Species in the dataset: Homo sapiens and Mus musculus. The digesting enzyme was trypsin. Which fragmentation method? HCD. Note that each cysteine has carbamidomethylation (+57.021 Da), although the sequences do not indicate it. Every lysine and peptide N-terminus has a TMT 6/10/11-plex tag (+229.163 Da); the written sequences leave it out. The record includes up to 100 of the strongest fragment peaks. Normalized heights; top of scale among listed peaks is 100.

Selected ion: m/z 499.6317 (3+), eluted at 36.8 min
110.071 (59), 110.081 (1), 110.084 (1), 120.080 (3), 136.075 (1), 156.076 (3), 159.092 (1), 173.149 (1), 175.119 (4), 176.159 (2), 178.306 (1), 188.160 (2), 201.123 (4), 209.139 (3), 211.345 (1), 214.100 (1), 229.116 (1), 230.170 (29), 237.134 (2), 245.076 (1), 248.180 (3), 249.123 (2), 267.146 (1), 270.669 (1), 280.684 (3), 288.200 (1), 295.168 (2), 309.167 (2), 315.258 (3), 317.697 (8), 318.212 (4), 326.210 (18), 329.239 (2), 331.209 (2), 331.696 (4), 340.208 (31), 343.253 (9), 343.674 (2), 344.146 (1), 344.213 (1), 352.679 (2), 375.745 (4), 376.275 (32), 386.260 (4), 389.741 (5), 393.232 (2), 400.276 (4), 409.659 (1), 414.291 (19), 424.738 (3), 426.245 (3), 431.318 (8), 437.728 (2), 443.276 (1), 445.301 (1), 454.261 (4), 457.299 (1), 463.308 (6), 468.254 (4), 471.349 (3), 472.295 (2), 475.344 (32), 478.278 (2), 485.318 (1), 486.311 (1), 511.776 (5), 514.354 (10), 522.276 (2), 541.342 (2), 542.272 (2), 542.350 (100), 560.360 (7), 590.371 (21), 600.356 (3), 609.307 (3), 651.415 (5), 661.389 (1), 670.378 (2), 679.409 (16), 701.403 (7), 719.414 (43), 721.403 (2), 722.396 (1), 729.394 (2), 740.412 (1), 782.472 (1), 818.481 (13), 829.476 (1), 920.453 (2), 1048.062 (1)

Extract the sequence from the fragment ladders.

The 3+ precursor at m/z 499.6317 corresponds to a neutral mass of 1495.873 Da.

y-ion series, C-terminus onward, starting at 19.018 (water plus a proton):
y1 376.275: +357.257 = K(+229.16)
y2 475.344: +99.069 = V
y3 590.371: +115.027 = D
y4 719.414: +129.043 = E
y5 818.481: +99.067 = V
The last y ion falls 678.40 short of MH+, which corresponds to unidentified residues

With a proton (1.007) as the starting point, the b ladder from the N-terminus reads:
b1 343.253: +342.246 = L/I with the terminal +229.16
b2 414.291: +71.038 = A
b3 542.350: +128.059 = Q
b4 679.409: +137.059 = H

Sequence matched: IAQHVEDVK (theoretical mass 1495.876 Da). These steps cannot tell L from I.

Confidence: 0.99
What each peak is: y_1 = 376.275 | y_2 = 475.344 | y_3 = 590.371 | y_4 = 719.414 | y_5 = 818.481 | y_6++ = 478.278 | b_1 = 343.253 | b_2 = 414.291 | b_3 = 542.350 | b_4 = 679.409 | b_4++ = 340.208 | b_5++ = 389.741 | b_6++ = 454.261 | b_7++ = 511.776 | y_4-H2O = 701.403 | b_4-NH3++ = 331.696 | a_1 = 315.258 | a_3 = 514.354 | a_4 = 651.415 | internal VE-CO = 201.123 | internal HV-CO = 209.139 | internal VE = 229.116 | internal HV = 237.134 | internal ED = 245.076 | internal VED = 344.146 | immonium H = 110.071 | cleaved tag = 230.170